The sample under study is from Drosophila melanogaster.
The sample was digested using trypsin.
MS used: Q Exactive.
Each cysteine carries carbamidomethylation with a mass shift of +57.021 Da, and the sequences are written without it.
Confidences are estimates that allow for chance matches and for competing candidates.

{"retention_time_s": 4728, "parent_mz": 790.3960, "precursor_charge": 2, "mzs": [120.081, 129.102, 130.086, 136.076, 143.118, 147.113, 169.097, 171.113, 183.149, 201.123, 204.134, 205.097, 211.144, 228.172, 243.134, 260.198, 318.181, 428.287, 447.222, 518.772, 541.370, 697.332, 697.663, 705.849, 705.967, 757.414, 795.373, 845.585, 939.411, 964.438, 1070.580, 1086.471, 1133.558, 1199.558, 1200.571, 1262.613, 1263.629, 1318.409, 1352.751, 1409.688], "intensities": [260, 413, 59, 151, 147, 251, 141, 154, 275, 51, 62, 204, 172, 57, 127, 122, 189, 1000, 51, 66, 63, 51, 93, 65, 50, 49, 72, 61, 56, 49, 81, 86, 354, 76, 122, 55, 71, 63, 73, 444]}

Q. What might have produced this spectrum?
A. FGLEGCDIM[Oxidation]IPAIK
Confidence: 0.99

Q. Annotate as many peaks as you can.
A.
y4+ 428.287
y1-H2O+ 129.102
y10+ 1133.558
internal IP-CO 183.149
imm F 120.081
y1+ 147.113
b2+ 205.097
b3+ 318.181
internal IP 211.144
internal GL 171.113
internal GL-CO 143.118
internal PA 169.097
internal LE 243.134
y2+ 260.198
y5+ 541.370
y1-NH3+ 130.086
y11+ 1262.613
b4+ 447.222